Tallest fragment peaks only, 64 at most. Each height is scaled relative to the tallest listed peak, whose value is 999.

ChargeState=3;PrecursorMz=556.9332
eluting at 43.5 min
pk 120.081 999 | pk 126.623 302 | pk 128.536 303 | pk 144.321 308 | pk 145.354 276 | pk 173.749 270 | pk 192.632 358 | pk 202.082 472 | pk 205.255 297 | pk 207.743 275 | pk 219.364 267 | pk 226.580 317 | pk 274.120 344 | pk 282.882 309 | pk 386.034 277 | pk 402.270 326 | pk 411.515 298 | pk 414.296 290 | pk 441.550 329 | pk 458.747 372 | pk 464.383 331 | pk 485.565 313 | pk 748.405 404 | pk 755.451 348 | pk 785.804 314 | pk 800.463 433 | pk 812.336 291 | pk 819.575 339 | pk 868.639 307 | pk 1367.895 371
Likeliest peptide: SNMGHPEPASGMAALAK
Estimated probability: 90%
Lower-ranked matches: none close
Modifications: none; Chemical formula: C69H113N21O23S2; Precursor error: +1.1 ppm; Share of listed intensity explained: 15%; Bond coverage: 4 of 16; Species: Sparus aurata; Precursor neutral mass: 1667.778 Da
Peak identities: b2 202.082; y8 748.405; y10^2 458.747; y4 402.270

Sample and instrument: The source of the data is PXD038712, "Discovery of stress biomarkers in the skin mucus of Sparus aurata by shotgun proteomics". This sample is of Sparus aurata origin. Sample details: material: skin mucus; treatment: hypoxia. Digestion protease: trypsin. MS instrument: Q Exactive.